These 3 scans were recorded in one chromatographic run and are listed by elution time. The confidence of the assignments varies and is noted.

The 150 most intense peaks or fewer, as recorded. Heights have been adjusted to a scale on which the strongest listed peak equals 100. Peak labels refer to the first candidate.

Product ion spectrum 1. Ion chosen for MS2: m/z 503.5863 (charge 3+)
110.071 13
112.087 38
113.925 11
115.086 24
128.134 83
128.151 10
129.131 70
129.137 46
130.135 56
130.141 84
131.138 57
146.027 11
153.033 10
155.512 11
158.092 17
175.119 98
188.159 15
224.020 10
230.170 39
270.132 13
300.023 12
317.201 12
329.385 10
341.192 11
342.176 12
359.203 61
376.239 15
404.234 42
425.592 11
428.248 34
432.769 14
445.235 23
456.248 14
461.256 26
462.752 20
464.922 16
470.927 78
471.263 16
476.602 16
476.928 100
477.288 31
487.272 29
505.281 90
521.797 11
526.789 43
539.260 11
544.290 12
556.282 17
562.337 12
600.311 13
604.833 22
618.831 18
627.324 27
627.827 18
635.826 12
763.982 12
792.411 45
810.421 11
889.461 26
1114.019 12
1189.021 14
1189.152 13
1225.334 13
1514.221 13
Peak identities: 112.09 = imm. R-17, 128.13 = reporter ion, 129.13 = reporter ion, 129.14 = reporter ion, 130.14 = reporter ion, 130.14 = reporter ion, 131.14 = reporter ion, 158.09 = y1-17, 175.12 = y1, 230.17 = cleaved tag, 317.20 = b1, 341.19 = y3-18, 342.18 = y3-17, 359.20 = y3, 376.24 = a2, 404.23 = b2, 428.25 = b6^2, 470.93 = p-98^3, 471.26 = p-98^3 13C, 477.29 = a3, 487.27 = b3-18, 505.28 = b3, 526.79 = b8-98^2, 556.28 = y5-98, 618.83 = b10-98^2
Possible sequences:
* [+229.1629]-SSTPPRQS[+79.9663]PSR	0.98
Share of listed intensity explained: 61%
Order not shown by the fragments: P4-R6, Q7-S8, P9-S10

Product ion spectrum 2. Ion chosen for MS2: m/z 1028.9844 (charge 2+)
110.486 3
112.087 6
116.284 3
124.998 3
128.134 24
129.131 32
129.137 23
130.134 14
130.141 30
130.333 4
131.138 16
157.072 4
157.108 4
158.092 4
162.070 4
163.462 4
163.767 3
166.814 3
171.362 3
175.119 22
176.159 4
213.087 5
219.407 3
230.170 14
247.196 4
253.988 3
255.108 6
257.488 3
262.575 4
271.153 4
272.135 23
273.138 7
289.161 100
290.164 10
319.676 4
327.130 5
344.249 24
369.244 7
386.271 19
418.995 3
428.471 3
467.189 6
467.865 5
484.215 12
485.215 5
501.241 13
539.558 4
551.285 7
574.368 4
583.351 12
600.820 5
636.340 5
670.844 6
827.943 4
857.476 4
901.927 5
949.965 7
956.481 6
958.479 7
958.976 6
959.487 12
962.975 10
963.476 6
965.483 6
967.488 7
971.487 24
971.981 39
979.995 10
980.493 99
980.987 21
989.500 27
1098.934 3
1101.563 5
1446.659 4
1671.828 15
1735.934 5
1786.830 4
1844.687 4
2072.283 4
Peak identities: 112.09 = imm. R-17, 128.13 = reporter ion, 129.13 = reporter ion, 129.14 = reporter ion, 130.13 = reporter ion, 130.14 = reporter ion, 131.14 = reporter ion, 157.11 = y1-18, 158.09 = y1-17, 175.12 = y1, 230.17 = cleaved tag, 271.15 = y2-18, 272.14 = y2-17, 273.14 = y2-17 13C, 289.16 = y2, 290.16 = y2 13C, 327.13 = int PDN, 386.27 = b1, 484.22 = y4-17, 485.22 = y4-17 13C, 501.24 = y4, 551.29 = b9-17^2, 583.35 = b3-18, 600.82 = b10-17^2, 636.34 = b11-17^2, 980.00 = p-98^2, 1101.56 = b9-17
Possible sequences:
* [+229.1629]-RQSSGSATNVAST[+79.9663]PDNR	0.35
* [+229.1629]-RQS[+79.9663]SGSATNVASTPDNR	0.25
* [+229.1629]-RQSSGSATNVAS[+79.9663]TPDNR	0.10
* [+229.1629]-RQSSGS[+79.9663]ATNVASTPDNR	0.10

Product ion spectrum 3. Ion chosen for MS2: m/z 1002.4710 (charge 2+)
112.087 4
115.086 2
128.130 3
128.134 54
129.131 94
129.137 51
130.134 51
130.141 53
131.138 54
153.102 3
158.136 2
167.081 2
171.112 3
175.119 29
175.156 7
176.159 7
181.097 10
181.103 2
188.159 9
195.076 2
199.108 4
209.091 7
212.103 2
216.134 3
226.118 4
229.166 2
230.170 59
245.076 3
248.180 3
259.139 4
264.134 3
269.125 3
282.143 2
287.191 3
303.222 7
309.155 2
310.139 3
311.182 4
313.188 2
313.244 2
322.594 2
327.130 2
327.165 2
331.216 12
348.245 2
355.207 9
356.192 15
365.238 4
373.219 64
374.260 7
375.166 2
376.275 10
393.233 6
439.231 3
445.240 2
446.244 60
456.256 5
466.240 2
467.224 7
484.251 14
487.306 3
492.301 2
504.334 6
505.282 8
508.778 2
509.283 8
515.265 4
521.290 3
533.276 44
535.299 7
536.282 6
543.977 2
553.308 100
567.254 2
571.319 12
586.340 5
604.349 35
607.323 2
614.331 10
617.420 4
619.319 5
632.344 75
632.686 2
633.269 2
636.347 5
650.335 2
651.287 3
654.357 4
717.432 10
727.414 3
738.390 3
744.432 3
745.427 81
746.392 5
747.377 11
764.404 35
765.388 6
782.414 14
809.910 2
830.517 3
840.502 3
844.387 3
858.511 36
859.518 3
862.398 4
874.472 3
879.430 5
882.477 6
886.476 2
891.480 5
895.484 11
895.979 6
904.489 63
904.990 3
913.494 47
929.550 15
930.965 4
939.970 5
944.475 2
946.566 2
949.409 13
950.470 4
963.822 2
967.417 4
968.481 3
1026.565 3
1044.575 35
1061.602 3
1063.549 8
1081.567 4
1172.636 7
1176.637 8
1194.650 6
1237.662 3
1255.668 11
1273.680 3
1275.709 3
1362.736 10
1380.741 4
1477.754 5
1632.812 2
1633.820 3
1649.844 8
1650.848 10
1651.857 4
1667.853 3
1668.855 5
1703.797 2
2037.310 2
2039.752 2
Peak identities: 112.09 = imm. R-17, 128.13 = reporter ion, 128.13 = reporter ion, 129.13 = reporter ion, 129.14 = reporter ion, 130.13 = reporter ion, 130.14 = reporter ion, 131.14 = reporter ion, 171.11 = int PT-28, 175.12 = y1, 181.10 = int PT-18, 199.11 = int PT, 230.17 = cleaved tag, 259.14 = y2-17, 303.22 = a1, 331.22 = b1, 355.21 = y3-18, 356.19 = y3-17, 373.22 = y3, 446.24 = b2, 456.26 = y4-98, 505.28 = a3, 515.27 = b3-18, 533.28 = b3, 553.31 = y5-98, 604.35 = a4, 614.33 = b4-18, 632.34 = b4, 633.27 = y5-18, 651.29 = y5, 717.43 = a5, 727.41 = b5-18, 745.43 = b5, 830.52 = a6, 840.50 = b6-18, 858.51 = b6, 859.52 = b6 13C, 929.55 = b7, 1026.57 = b8-18, 1044.58 = b8, 1172.64 = b9, 1255.67 = b10-98
Possible sequences:
* [+229.1629]-TDSVIIADQT[+79.9663]PT[+79.9663]PTR	0.99
Share of listed intensity explained: 65%
Order not shown by the fragments: P11-T12, P13-T14

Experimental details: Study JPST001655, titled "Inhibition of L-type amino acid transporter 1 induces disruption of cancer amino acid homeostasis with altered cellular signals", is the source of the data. The sample comes from Homo sapiens. Enzyme: trypsin. The mass spectrometer used for acquisition was Q Exactive.